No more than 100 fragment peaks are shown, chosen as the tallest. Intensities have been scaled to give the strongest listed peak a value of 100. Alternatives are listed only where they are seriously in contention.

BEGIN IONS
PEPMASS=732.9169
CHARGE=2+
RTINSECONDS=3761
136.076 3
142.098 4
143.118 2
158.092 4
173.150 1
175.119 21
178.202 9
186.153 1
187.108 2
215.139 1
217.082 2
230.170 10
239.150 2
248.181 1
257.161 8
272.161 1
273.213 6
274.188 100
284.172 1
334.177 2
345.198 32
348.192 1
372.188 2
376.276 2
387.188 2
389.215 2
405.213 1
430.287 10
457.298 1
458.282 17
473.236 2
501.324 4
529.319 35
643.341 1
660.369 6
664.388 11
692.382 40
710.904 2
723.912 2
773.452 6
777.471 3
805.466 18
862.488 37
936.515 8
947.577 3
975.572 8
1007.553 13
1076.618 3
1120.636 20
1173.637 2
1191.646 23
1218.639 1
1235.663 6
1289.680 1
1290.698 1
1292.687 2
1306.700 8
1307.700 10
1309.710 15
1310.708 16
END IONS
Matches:
  [TMT6plex]-DIAYLGITDVR - almost certain
Modified residues: a TMT 6/10/11-plex tag on the N-terminus | Theoretical neutral mass: 1463.8187 Da | Precursor mass error: +0.4 ppm | Backbone bonds with an ion: 10 of 10 | Source protein: Mannose-binding protein C (Mbl2, P41317) | Taxon: Mus musculus | Stretches of unproven order: none
Labelled peaks:
ion	m/z
y1	175.12
y2	274.19
y3	389.22
y6	660.37
y7	773.45
y8	936.52
y9	1007.55
y10	1120.64
b1	345.20
b2	458.28
b3	529.32
b4	692.38
b5	805.47
b6	862.49
b7	975.57
b8	1076.62
b9	1191.65
y1-NH3	158.09
y2-NH3	257.16
y3-NH3	372.19
y4-NH3	473.24
y6-NH3	643.34
b9-H2O	1173.64
a2	430.29
a3	501.32
a4	664.39
a5	777.47
a7	947.58
prec-H2O++	723.91
int(IT)	215.14
int(TD)	217.08
int(GIT)	272.16
int(YLG)	334.18
int(IAY)	348.19
int(GITD)	387.19
int(AYLG)	405.21
Y immonium	136.08
intact tag	230.17

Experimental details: Sample species: Mus musculus. Recorded for this sample: run type: fraction series; material: liver; genotype: Hlcs floxed; time: 24 h fasted; tmt mix: eGFP-injected control and iCre-injected Hlcs liver knockout; fraction: 3. Digest: trypsin. Instrument: Orbitrap Fusion Lumos, HCD.